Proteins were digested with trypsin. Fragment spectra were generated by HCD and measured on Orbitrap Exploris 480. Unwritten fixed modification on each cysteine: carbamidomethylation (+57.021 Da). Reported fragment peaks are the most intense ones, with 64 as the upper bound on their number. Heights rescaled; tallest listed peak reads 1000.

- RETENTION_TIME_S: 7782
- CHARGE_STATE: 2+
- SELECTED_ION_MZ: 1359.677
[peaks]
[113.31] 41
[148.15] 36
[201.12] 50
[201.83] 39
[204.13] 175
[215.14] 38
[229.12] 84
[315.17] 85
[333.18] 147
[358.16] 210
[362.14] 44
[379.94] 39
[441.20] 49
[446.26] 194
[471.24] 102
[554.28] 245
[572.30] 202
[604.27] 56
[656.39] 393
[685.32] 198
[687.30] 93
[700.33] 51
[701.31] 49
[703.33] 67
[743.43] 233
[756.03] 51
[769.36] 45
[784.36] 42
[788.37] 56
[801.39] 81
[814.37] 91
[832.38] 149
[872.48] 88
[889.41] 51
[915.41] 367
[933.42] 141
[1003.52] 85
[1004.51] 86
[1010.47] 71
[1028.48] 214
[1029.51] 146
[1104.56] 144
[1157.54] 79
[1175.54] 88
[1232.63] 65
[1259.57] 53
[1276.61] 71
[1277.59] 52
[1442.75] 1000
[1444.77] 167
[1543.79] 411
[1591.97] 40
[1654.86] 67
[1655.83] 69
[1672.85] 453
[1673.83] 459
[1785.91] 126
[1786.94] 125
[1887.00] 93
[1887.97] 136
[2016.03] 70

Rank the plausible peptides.
DLELTMETIETPLQTMESPILEGK
Posterior probability: 99%

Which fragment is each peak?
1442.75 [y13] | 1672.85 [y15] | 1543.79 [y14] | 656.39 [y6] | 915.41 [b8-H2O] | 554.28 [b5-H2O] | 743.43 [y7] | 1028.48 [b9-H2O] | 358.16 [b3] | 572.30 [b5] | 685.32 [b6-H2O] | 446.26 [y4] | 204.13 [y2] | 832.38 [b7] | 333.18 [y3] | 1104.56 [y10] | 933.42 [b8] | 1785.91 [y16] | 471.24 [b4] | 1887.00 [y17] | 814.37 [b7-H2O] | 1175.54 [b10] | 872.48 [y8] | 1003.52 [y9] | 315.17 [y3-H2O] | 229.12 [b2] | 1157.54 [b10-H2O] | 1276.61 [b11] | 2016.03 [y18] | 1655.83 [y15-NH3] | 1654.86 [y15-H2O] | 703.33 [b6] | 1232.63 [y11] | 700.33 [int(PLQTME)] | 201.12 [a2] | 362.14 [int(TME)] | 215.14 [int(LT)]

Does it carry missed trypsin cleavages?
Missed cleavages: none.